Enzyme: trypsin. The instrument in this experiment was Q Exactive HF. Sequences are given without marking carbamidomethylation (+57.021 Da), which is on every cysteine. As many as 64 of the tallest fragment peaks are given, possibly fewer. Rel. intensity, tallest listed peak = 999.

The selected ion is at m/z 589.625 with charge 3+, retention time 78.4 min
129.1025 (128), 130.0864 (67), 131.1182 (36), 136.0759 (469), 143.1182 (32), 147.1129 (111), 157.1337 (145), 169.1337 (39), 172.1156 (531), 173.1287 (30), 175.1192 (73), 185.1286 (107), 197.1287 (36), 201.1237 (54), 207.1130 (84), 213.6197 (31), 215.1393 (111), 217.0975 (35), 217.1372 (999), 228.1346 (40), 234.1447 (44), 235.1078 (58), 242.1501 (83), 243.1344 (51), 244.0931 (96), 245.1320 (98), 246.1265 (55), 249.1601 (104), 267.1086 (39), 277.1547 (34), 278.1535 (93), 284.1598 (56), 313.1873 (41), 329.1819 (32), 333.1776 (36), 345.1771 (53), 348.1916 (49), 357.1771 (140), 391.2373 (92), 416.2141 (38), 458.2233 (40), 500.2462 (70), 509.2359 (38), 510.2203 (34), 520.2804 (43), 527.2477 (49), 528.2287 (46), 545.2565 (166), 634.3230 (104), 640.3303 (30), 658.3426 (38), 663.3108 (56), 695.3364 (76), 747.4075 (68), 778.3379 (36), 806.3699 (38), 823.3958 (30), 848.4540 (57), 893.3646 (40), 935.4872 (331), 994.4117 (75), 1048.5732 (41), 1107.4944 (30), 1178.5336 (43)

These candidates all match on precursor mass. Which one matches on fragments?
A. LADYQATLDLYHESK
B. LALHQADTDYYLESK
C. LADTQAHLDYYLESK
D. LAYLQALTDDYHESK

D (LAYLQALTDDYHESK).

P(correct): 0.99
Annotation: 129.1025 is y1-H2O; 130.0864 is y1-NH3; 136.0759 is Y immonium; 147.1129 is y1; 157.1337 is a2; 185.1286 is b2; 234.1447 is y2; 313.1873 is int(LQA); 345.1771 is y3-H2O; 348.1916 is b3; 500.2462 is y4; 663.3108 is y5; 778.3379 is y6; 893.3646 is y7; 994.4117 is y8; 1107.4944 is y9; 1178.5336 is y10
Looks chimeric with: MISTLNEIMK, 2+, precursor 590.31. Ions: 245.1320 is b2; 278.1535 is y2; 391.2373 is y3; 520.2804 is y4; 634.3230 is y5; 747.4075 is y6; 848.4540 is y7; 935.4872 is y8; 1048.5732 is y9